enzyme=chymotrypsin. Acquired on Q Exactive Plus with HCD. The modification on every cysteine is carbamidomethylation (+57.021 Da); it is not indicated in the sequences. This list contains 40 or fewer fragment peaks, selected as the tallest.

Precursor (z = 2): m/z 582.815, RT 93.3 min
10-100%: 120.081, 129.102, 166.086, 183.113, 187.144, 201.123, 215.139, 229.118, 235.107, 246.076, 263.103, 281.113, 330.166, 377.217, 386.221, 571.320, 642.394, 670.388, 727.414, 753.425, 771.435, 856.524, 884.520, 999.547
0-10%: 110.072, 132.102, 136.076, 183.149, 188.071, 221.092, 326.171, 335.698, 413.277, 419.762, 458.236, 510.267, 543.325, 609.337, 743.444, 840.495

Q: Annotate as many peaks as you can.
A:
670.388 → b6
120.081 → immonium F
166.086 → y1
281.113 → y2
771.435 → b7
999.547 → b9
571.320 → b5
753.425 → b7-18
884.520 → b8
330.166 → int TLD
187.144 → int TL-28
856.524 → a8
642.394 → a6
229.118 → int LD
377.217 → b7-18^2
215.139 → int TL
201.123 → int VT
386.221 → b7^2
263.103 → y2-18
183.113 → int VT-18
743.444 → a7
458.236 → b4
543.325 → a5
335.698 → b6^2

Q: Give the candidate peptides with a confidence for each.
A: RAETLVTLDF
Confidence: confident
Runners-up: none close

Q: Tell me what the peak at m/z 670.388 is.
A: The ion observed at m/z 670.388 is b6. It represents the first 6 residues (RAETLV), charge 1+.